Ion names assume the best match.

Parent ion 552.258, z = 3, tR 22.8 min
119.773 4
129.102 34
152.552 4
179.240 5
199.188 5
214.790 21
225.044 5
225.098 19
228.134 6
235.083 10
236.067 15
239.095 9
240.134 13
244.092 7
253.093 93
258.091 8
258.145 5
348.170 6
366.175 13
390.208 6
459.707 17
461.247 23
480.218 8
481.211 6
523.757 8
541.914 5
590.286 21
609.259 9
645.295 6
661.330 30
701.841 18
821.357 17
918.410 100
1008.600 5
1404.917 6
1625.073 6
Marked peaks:
y9: 918.410
b2: 253.093
y7: 661.330
y5: 461.247
y6: 590.286
a2: 225.098
y13++: 701.841
y8: 821.357
y9++: 459.707
b3: 366.175
int. EK-H2O: 240.134
b2-H2O: 235.083
b5: 609.259
y10++: 523.757
b4: 480.218
int. PC[+57.0215]: 258.091
int. NE: 244.092
y4: 390.208
y12++: 645.295
int. LN: 228.134
b3-H2O: 348.170
int. EK: 258.145
Best match: DHLNEKPC[+57.0215]AEAGSAR
How sure: 0.99
Explained intensity: 78%
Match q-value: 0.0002
Organism: Mus musculus
Precursor neutral mass: 1653.752 Da

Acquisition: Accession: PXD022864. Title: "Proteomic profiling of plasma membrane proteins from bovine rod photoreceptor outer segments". Species in the dataset: Bos taurus and Mus musculus. The sample: material: retina serial section; section number: 5. Protein cleavage by trypsin. Instrument: Q Exactive HF, HCD.